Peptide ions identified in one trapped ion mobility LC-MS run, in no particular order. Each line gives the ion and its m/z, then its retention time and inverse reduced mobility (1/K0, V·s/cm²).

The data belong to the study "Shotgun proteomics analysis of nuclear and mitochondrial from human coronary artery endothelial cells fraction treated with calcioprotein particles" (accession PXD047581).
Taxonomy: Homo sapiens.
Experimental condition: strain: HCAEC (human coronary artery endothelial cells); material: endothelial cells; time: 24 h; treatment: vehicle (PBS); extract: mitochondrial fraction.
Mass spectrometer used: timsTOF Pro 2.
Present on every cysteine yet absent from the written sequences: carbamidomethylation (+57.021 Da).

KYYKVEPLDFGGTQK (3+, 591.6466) RT 20.1 min; 1/K0 = 0.848
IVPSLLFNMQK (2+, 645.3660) RT 41.1 min; 1/K0 = 0.956
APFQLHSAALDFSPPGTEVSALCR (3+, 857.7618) RT 42.7 min; 1/K0 = 0.998
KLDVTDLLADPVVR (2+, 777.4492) RT 41.7 min; 1/K0 = 1.038
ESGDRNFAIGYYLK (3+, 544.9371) RT 29.9 min; 1/K0 = 0.805
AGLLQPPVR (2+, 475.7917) RT 22.7 min; 1/K0 = 0.800
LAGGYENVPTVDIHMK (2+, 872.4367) RT 28.9 min; 1/K0 = 1.104
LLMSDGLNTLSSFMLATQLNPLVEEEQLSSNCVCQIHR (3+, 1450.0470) RT 53.3 min; 1/K0 = 1.269
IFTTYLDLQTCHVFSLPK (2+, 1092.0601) RT 45.9 min; 1/K0 = 1.318
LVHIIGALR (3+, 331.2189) RT 22.1 min; 1/K0 = 0.720
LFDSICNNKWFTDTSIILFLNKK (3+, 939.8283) RT 50.6 min; 1/K0 = 1.160
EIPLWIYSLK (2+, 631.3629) RT 47.6 min; 1/K0 = 0.931
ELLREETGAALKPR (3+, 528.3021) RT 15.4 min; 1/K0 = 0.848
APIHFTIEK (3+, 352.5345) RT 18.5 min; 1/K0 = 0.725
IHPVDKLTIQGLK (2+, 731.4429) RT 22.2 min; 1/K0 = 1.024
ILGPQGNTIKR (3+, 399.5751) RT 10.6 min; 1/K0 = 0.726